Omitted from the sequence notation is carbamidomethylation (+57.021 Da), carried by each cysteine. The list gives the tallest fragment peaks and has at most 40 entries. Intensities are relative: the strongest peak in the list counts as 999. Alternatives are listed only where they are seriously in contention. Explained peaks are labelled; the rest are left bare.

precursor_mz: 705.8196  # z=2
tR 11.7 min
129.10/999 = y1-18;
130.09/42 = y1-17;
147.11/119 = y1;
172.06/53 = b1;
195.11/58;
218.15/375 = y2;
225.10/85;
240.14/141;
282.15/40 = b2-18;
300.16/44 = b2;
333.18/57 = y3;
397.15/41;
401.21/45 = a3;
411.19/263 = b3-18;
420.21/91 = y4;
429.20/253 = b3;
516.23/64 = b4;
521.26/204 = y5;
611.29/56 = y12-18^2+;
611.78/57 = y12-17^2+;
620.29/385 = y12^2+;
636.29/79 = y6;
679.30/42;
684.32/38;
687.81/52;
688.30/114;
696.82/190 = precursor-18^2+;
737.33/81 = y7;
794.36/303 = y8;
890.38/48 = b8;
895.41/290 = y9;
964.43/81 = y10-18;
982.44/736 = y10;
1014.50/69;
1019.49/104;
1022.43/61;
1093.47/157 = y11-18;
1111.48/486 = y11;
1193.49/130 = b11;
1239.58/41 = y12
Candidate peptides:
* [Acetyl]-EKESTGTDTSDAK (good)
Modified residues: acetylation on the N-terminus
Chemical formula: C55H91N15O28
Bond coverage: 12 of 12
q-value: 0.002
Order not shown by the fragments: none

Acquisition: Conditions of this sample: run type: standard; material: synthetic tryptic peptide pool. Acquired on Orbitrap Fusion ETD with HCD. Origin: chemical peptide synthesis.